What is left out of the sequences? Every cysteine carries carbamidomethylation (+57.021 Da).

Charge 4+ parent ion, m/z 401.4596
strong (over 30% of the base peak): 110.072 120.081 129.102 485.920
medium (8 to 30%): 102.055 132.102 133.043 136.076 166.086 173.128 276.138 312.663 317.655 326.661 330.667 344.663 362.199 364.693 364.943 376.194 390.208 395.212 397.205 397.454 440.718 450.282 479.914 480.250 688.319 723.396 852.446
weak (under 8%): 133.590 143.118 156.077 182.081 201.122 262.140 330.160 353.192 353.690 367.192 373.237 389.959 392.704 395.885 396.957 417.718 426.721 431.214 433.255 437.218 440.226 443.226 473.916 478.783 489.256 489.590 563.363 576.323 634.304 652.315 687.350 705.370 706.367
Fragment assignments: imm. E = 102.055; imm. H = 110.072; imm. F = 120.081; imm. C(cam) = 133.043; y1 = 166.086; internal-TV-CO = 173.128; internal-TV = 201.122; b4^2+ = 276.138; b5-H2O^2+ = 317.655; b5^2+ = 326.661; y5-NH3^2+ = 353.690; y5^2+ = 362.199; b6-H2O^2+ = 367.192; b6^2+ = 376.194; prec-H2O^4+ = 396.957; prec-NH3^4+ = 397.205; prec-NH3^4+ M+1 = 397.454; y6-H2O^2+ = 417.718; y6^2+ = 426.721; y3-NH3 = 433.255; b10^3+ = 437.218; b7^2+ = 440.718; y3 = 450.282; b11^3+ = 479.914; b11^3+ M+1 = 480.250; y11^3+ = 489.256; y11^3+ M+1 = 489.590; y4 = 563.363; b5-H2O = 634.304; b5 = 652.315; y5-NH3 = 706.367; y5 = 723.396; y6 = 852.446
Suggested sequence: HRQETVECLRKF
Reliability: 0.99
PTMs: only the fixed ones; Calculated monoisotopic mass: 1601.8096 Da; Explained intensity: 59%; Protein: Calcium/calmodulin-dependent protein kinase type II subunit gamma (CAMK2G, Q13555); Position in protein: 283-294; Measured neutral mass: 1601.809 Da

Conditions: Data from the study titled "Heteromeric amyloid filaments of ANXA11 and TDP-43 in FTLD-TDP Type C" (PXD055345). The sample analysed here came from Homo sapiens. Recorded for this sample: material: prefrontal cortex, sarkosyl-insoluble filament extract; clinical group: FTLD-TDP type C; extract: sarkosyl-insoluble, chymotrypsin digest; fraction: 4. The protease used was chymotrypsin. The peptide ions were fragmented by HCD; the mass spectrometer was Q Exactive Plus.